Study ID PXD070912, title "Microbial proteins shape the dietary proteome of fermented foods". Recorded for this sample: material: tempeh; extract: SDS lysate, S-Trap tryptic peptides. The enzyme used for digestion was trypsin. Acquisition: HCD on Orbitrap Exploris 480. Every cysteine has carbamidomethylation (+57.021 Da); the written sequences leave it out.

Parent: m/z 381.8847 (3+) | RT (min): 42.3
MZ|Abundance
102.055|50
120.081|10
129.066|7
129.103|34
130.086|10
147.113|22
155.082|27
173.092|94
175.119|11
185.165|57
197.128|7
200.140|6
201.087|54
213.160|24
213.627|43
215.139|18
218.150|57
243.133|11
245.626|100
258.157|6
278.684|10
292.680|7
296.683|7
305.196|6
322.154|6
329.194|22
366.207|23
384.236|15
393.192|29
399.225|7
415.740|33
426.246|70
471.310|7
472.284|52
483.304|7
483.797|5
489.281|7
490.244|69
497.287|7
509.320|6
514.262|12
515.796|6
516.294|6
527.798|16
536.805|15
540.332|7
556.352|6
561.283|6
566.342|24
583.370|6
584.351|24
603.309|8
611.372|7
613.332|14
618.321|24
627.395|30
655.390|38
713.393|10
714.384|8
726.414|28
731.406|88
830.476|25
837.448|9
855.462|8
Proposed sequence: AELVLERDAK (near certain)
PTMs: none
Chemical formula: C49H86N14O17
Intensity explained: 43%
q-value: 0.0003
Neutral mass: 1142.632 Da
Peak identities: 102.055: imm E | 129.103: y1-H2O | 130.086: y1-NH3 | 147.113: y1 | 173.092: a2 | 200.140: y2-H2O | 201.087: b2 | 218.150: y2 | 366.207: y6++ | 415.740: y7++ | 472.284: y8++ | 489.281: y4 | 514.262: internal LERD | 527.798: y9-H2O++ | 536.805: y9++ | 618.321: y5 | 713.393: y6-H2O | 714.384: y6-NH3 | 731.406: y6 | 830.476: y7
Apparently also in the isolation window: GGLRVTAPAM(ox)R (3+), giving 175.119: y1 | 322.154: y2 | 384.236: b4 | 393.192: y3 | 483.304: b5 | 490.244: y4 | 561.283: y5 | 584.351: b6 | 655.390: b7